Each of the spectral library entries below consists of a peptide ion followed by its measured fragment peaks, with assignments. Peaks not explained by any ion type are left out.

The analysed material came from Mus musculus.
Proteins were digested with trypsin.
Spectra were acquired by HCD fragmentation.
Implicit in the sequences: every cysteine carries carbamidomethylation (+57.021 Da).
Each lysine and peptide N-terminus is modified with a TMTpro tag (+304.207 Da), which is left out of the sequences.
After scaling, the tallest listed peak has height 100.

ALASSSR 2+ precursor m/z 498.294
158.092	45% [y1-NH3]
175.119	100% [y1]
245.125	34% [y2-NH3]
262.151	11% [y2]
305.214	10% [cleaved tag]
332.157	16% [y3-NH3]
348.256	10% [a1]
376.252	41% [b1]
419.188	12% [y4-NH3]
489.289	78% [precursor-H2O²⁺]
489.335	37% [b2]
490.225	9% [y5-NH3]
507.253	18% [y5]
560.373	57% [b3]
620.336	23% [y6]
629.393	16% [b4-H2O]
647.405	43% [b4]
716.427	29% [b5-H2O]
734.435	38% [b5]
803.460	19% [b6-H2O]
821.471	24% [b6]
Assignment confidence: 0.99

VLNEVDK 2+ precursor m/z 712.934
305.214	39% [cleaved tag]
376.288	37% [a1]
404.283	100% [b1]
451.321	85% [y1]
517.368	37% [b2]
566.348	40% [y2]
631.411	27% [b3]
665.416	33% [y3]
703.930	18% [precursor-H2O²⁺]
704.422	31% [precursor-NH3²⁺]
732.459	10% [a4]
760.453	53% [b4]
776.449	6% [y4-H2O]
794.458	22% [y4]
831.526	5% [a5]
859.522	39% [b5]
908.502	52% [y5]
974.549	81% [b6]
1021.585	89% [y6]
Assignment confidence: 0.99

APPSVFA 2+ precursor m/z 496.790
120.081	100% [imm. F]
219.149	3% [internal VF-CO]
237.123	28% [y2]
247.144	2% [internal VF]
264.134	5% [internal PPS-H2O]
282.145	3% [internal PPS]
305.214	2% [cleaved tag]
348.257	4% [a1]
376.251	51% [b1]
381.213	7% [internal PPSV]
473.305	3% [b2]
629.394	2% [a4]
639.379	28% [b4-H2O]
657.389	28% [b4]
728.463	9% [a5]
738.447	7% [b5-H2O]
756.457	33% [b5]
Assignment confidence: 0.90

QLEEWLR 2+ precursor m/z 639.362
158.093	13% [y1-NH3]
159.092	49% [imm. W]
175.119	86% [y1]
271.177	16% [y2-NH3]
288.204	7% [y2]
305.214	5% [cleaved tag]
372.177	4% [internal LEE]
405.279	4% [a1]
433.274	27% [b1]
457.257	9% [y3-NH3]
474.283	45% [y3]
546.359	14% [b2]
603.326	40% [y4]
630.358	10% [precursor-H2O²⁺]
630.851	10% [precursor-NH3²⁺]
647.406	4% [a3]
675.401	41% [b3]
732.369	9% [y5]
776.449	10% [a4]
804.444	100% [b4]
845.453	26% [y6]
962.530	13% [a5]
990.524	49% [b5]
1103.610	21% [b6]
Assignment confidence: 0.99

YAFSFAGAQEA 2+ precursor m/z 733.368
120.081	100% [imm. F]
136.076	31% [imm. Y]
200.103	17% [internal AQ]
201.087	28% [y2-H2O]
240.098	8% [internal QE-H2O]
258.108	16% [internal QE]
305.215	18% [cleaved tag]
329.146	26% [y3-H2O]
468.279	26% [b1]
539.316	27% [b2]
686.384	51% [b3]
755.406	62% [b4-H2O]
773.416	83% [b4]
892.491	17% [a5]
902.474	19% [b5-H2O]
920.484	41% [b5]
991.522	40% [b6]
1048.544	50% [b7]
1091.585	9% [a8]
1119.580	34% [b8]
Assignment confidence: 0.99